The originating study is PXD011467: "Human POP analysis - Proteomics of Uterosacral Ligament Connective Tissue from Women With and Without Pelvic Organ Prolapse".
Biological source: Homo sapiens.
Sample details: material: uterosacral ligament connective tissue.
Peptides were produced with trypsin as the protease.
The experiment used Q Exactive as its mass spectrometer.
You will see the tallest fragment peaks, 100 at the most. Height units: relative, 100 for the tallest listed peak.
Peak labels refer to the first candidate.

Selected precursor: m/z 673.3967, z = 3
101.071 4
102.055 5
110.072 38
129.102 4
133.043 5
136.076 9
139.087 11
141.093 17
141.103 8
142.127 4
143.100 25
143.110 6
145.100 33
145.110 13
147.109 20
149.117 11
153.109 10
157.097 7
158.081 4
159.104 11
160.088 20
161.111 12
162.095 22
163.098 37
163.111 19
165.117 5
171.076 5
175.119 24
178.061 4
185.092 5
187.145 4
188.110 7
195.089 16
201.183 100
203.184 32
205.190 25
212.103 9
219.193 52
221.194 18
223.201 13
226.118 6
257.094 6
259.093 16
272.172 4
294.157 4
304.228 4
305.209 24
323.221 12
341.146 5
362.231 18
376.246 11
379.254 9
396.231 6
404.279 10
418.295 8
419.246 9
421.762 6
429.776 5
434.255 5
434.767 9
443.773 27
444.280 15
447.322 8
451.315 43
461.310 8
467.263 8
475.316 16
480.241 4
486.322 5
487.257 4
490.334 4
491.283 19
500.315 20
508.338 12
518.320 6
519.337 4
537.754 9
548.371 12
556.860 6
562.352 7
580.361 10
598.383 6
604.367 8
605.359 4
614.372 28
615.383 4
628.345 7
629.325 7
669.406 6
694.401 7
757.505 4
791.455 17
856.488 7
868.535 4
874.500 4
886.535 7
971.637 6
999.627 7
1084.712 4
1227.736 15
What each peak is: 451.315 y1 +K[iTRAQ8plex]; 580.361 y2 +E; 694.401 y3 +N; 791.455 y4 +P; 396.231 y4++; 461.310 b1 +[iTRAQ8plex]-R; 886.535 b5; 443.773 b5++; 999.627 b6 +L; 500.315 b6++; 556.860 b7++ +L; 1227.736 b8 +D; 614.372 b8++; 562.352 y2-H2O; 669.406 b3-NH3; 868.535 b5-H2O; 434.767 b5-H2O++; 605.359 b8-H2O++; 101.071 imm(Q); 102.055 imm(E)
Sequences that fit:
- [iTRAQ8plex]-RPQVTLLDPNEK[iTRAQ8plex] (prob. 99%)
Modified residues: an iTRAQ 8-plex tag on the N-terminus and an iTRAQ 8-plex tag on K12 | Formula: C75[13C]14H152N24[15N]2O26 | Calculated mass: 2017.1781 Da | Matched intensity: 19% | Bond coverage: 8 of 11 | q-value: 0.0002 | Protein match: NADH-cytochrome b5 reductase 1 (CYB5R1, Q9UHQ9) | Protein positions: 35-46 | Protein's organism: Homo sapiens | Observed mass: 2017.168 Da | Stretches of unproven order: P2-T5